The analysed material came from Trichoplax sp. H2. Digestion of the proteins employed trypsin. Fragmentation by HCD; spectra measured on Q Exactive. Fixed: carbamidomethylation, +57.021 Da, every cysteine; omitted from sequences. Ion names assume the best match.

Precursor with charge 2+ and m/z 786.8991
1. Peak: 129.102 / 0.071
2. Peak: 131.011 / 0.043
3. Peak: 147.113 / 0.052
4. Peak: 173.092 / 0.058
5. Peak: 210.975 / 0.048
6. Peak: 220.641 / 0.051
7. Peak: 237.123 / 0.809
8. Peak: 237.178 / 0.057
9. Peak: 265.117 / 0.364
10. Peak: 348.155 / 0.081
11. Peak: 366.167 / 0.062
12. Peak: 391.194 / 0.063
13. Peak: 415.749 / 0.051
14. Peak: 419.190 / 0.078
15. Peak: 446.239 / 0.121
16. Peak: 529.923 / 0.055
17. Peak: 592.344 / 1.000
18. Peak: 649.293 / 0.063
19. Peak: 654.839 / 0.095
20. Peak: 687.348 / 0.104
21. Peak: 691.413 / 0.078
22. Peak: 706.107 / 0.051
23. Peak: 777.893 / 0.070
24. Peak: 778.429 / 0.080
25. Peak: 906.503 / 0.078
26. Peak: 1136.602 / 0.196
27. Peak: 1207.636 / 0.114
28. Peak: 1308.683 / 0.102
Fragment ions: 147.113 = y1 +K; 592.344 = y5; 691.413 = y6 +V; 906.503 = y8 +QS; 1136.602 = y10 +TE; 1207.636 = y11 +A; 1308.683 = y12 +T; 654.839 = y12^2+; 265.117 = b2 +TY; 366.167 = b3 +T; 129.102 = y1-H2O; 348.155 = b3-H2O; 419.190 = b4-H2O; 649.293 = b6-H2O; 237.123 = a2; 777.893 = precursor-H2O^2+; 173.092 = TA internal; 446.239 = PYGK internal
Proposed sequence: TYTATEQSVPYGKK (confidence 0.99)
Chemical formula: C70H109N17O24
Precursor error: +0.3 ppm
Share of listed intensity explained: 85%
Bonds covered: 7 of 13
Protein: P-type domain-containing protein (TRIADDRAFT_25103, B3RWC4)
Measured neutral mass: 1571.784 Da
Order not shown by the fragments: T1-Y2, T5-E6, Q7-S8, P10-K13